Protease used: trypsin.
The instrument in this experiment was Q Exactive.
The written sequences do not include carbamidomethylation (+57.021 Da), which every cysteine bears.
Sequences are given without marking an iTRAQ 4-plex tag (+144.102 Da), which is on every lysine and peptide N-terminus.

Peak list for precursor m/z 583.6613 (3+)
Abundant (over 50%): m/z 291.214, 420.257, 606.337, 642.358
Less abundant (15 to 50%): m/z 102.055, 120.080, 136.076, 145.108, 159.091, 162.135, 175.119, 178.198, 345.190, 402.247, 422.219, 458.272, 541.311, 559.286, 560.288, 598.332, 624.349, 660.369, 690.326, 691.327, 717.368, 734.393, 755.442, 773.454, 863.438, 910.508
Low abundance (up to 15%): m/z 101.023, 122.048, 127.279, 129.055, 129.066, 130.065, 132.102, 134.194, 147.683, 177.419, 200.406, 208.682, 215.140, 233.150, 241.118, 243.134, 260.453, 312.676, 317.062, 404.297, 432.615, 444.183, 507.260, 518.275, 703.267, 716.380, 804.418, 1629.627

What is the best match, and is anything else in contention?
AELTTLLEQWEK 99%

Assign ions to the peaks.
{"immonium E": 102.055, "whole tag": 145.108, "immonium W": 159.091, "int LT": 215.140, "int EL": 243.134, "y1": 291.214, "b2": 345.190, "y2-H2O": 402.247, "y2": 420.257, "b3": 458.272, "b4-H2O": 541.311, "y3": 606.337, "b5-H2O": 642.358, "b5": 660.369, "y4-H2O": 716.380, "y4-NH3": 717.368, "y4": 734.393, "b6-H2O": 755.442, "b6": 773.454, "y5": 863.438}